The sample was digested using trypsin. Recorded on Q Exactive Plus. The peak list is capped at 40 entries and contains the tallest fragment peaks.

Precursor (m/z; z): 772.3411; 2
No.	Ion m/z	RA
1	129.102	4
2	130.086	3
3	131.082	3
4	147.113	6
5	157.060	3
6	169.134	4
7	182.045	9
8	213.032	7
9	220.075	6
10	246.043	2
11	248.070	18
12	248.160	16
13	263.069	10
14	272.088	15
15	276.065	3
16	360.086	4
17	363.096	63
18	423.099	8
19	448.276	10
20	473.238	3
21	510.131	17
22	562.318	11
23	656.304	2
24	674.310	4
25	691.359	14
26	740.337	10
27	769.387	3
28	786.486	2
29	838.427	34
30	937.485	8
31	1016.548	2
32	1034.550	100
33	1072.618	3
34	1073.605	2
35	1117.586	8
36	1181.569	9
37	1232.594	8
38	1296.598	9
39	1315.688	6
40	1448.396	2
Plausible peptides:
#1 SC[Carbamidomethyl]DM[Oxidation]PVFENSITK, 0.99
PTMs: carbamidomethylation on C2 and oxidation on M4 | Elemental formula: C64H102N16O24S2 | Precursor error: -1.2 ppm | Cleavages seen: 9 of 12 | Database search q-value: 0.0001 | Measured neutral mass: 1542.668 Da | Residues the ladder does not order: S1-C2, P5-V6, S10-I11
Fragment assignments: y1-H2O 129.10, y1-NH3 130.09, y1 147.11, a2 220.08, b2 248.07, y2 248.16, internal-DM[Oxidation] 263.07, internal-C[Carbamidomethyl]D 276.07, b3 363.10, internal-C[Carbamidomethyl]DM[Oxidation] 423.10, y4 448.28, internal-PVFE 473.24, b4 510.13, y5 562.32, internal-PVFENS 674.31, y6 691.36, parent-CH4SO²⁺ 740.34, y7 838.43, y9-H2O 1016.55, y9 1034.55, y10-CH4SO 1117.59